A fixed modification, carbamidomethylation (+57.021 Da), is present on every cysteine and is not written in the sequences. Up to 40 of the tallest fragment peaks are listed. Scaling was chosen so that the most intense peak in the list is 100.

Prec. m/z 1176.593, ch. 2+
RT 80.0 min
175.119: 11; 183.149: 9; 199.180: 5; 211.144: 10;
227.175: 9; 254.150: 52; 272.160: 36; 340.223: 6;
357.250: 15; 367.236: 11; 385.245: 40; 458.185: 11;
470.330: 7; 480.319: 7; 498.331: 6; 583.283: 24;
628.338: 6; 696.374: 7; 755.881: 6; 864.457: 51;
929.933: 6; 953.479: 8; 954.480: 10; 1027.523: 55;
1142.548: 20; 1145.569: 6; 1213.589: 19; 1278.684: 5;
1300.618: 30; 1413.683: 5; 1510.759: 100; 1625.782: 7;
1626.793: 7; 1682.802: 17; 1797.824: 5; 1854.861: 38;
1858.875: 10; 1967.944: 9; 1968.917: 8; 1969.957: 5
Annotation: y1 (175.119) | y5 (583.283) | y6 (696.374) | y8 (864.457) | y9 (1027.523) | y10 (1142.548) | y11 (1213.589) | y12 (1300.618) | y14 (1510.759) | y14²⁺ (755.881) | y15 (1625.782) | y16 (1682.802) | y17 (1797.824) | y18 (1854.861) | y19 (1967.944) | b3 (272.160) | b4 (385.245) | b5 (498.331) | b3-H2O (254.150) | b4-H2O (367.236) | b5-H2O (480.319) | a4 (357.250) | int(PL-CO) (183.149) | int(LL-CO) (199.180) | int(PL) (211.144) | int(LL) (227.175) | y15 iso1 (1626.793)
Possible peptides:
1. GTLLIGDGDPLSADYPAISSAYR: confident, 98%
PTMs: none | Chemical formula: C104H162N26O36 | Monoisotopic mass: 2351.1645 Da | Cleavages seen: 15 of 22 | Neutral mass: 2351.171 Da | Order not shown by the fragments: G1-L3, P10-L11, P16-A17, S19-Y22

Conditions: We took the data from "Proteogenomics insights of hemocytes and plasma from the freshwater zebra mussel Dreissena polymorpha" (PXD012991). Taxonomy: Dreissena polymorpha. The digestion used trypsin. What were the spectra measured on? Q Exactive.